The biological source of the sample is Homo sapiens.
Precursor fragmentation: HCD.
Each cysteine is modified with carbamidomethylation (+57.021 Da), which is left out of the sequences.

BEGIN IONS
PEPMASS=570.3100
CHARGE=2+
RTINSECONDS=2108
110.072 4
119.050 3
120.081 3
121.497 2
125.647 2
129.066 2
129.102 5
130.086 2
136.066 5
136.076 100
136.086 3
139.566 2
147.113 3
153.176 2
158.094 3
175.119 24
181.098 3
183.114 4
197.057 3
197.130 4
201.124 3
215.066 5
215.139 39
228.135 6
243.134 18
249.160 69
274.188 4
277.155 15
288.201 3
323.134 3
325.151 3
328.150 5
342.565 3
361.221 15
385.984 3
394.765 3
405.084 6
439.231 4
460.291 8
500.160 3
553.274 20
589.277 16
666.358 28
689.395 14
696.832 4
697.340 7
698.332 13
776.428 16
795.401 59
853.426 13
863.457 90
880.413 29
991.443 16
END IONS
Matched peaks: y_1 (175.119), y_2 (274.188), y_3 (361.221), y_4 (460.291), y_6 (689.395), y_7 (776.428), y_8 (863.457), b_2 (277.155), y_1-NH3 (158.094), a_2 (249.160), int(QV) (228.135), imm Y (136.076)
Leading candidate: LYSSTQVSVR [0.90]
Modifications: none
Elemental formula: C49H82N14O17
Mass error: +6.3 ppm
Share of listed intensity explained: 50%
From protein: Dolichyl-diphosphooligosaccharide--protein glycosyltransferase 48 kDa subunit (DDOST, P39656)
Neutral mass: 1138.605 Da